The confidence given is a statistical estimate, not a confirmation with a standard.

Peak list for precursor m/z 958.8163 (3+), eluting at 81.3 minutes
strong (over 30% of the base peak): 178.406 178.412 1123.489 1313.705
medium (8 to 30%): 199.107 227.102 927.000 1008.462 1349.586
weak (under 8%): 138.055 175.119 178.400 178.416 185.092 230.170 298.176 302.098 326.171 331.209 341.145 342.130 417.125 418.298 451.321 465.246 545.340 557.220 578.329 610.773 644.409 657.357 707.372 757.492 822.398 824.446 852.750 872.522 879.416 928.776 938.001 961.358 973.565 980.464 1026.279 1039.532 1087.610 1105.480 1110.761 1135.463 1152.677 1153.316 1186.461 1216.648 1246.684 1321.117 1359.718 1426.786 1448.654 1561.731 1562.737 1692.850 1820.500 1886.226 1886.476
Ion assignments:
y1 +R 175.12
y3 +GV 331.21
y5 +TL 545.34
y6 +V 644.41
y7 +L 757.49
y8 +D 872.52
y9 +T 973.57
y10 +N 1087.61
y11 +E 1216.65
y12 +P 1313.71
y12++ 657.36
y13 +I 1426.79
b1 +[TMTpro]-C[Carbamidomethyl] 465.25
b2 +L 578.33
b3 +E 707.37
b4 +D 822.40
b5 +G 879.42
b6 +E 1008.46
b7 +D 1123.49
b9 +PE 1349.59
b10 +V 1448.65
b11 +I 1561.73
b7-H2O 1105.48
a6 980.46
internal EDG 302.10
internal PEV 326.17
internal PEN 341.15
internal EDP 342.13
internal DGED 417.13
internal PENTD 557.22
b11 isotope 1562.74
Proposed peptide: [TMTpro]-C[Carbamidomethyl]LEDGEDPEVIPENTDLVTLGVR - 99%
Chemical formula: C116[13C]7H201N29[15N]2O45S
Theoretical neutral mass: 2873.4289 Da
Precursor error: -0.6 ppm
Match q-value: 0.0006
Protein match: snRNA-activating protein complex subunit 3 (SNAPC3, Q92966)
Residues: 111-133
Protein's organism: Homo sapiens

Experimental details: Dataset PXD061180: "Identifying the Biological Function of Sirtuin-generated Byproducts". Sampled organism(s): Homo sapiens. Digestion was done with trypsin. Setup: Orbitrap Fusion Lumos, HCD.